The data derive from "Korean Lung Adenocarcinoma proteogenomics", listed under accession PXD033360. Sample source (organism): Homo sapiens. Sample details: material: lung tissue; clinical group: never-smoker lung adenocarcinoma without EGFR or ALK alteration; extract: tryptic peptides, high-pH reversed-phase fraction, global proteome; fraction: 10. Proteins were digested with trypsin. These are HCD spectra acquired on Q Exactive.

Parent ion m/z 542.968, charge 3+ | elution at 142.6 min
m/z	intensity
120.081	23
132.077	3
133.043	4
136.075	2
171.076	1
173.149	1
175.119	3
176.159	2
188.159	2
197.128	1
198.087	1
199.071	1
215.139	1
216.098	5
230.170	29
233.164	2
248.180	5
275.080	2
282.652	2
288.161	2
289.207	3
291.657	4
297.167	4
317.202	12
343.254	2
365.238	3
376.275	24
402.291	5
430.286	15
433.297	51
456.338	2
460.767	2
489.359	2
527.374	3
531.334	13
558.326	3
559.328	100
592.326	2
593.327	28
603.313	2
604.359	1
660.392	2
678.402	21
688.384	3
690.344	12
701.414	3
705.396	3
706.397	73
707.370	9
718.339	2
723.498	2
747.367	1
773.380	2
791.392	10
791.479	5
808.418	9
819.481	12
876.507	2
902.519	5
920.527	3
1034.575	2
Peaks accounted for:
| m/z | ion |
|---|---|
| 376.275 | y1 |
| 433.297 | y2 |
| 593.327 | y3 |
| 297.167 | y3(2+) |
| 707.370 | y4 |
| 808.418 | y5 |
| 317.202 | b1 |
| 430.286 | b2 |
| 559.328 | b3 |
| 706.397 | b4 |
| 819.481 | b5 |
| 920.527 | b6 |
| 1034.575 | b7 |
| 690.344 | y4-NH3 |
| 791.392 | y5-NH3 |
| 688.384 | b4-H2O |
| 902.519 | b6-H2O |
| 289.207 | a1 |
| 402.291 | a2 |
| 531.334 | a3 |
| 678.402 | a4 |
| 197.128 | int IT-H2O |
| 198.087 | int TN-H2O |
| 215.139 | int IT |
| 216.098 | int TN |
| 275.080 | int NC(+57.02) |
| 120.081 | imm(F) |
| 133.043 | imm(C(cam)) |
| 230.170 | tag ion |
Suggested sequence: (+229.16)-SLEFITNC(+57.02)GK(+229.16)
Assignment confidence: 99%
Formula: C66[13C]8H121N15[15N]2O21S
Intensity explained: 87%
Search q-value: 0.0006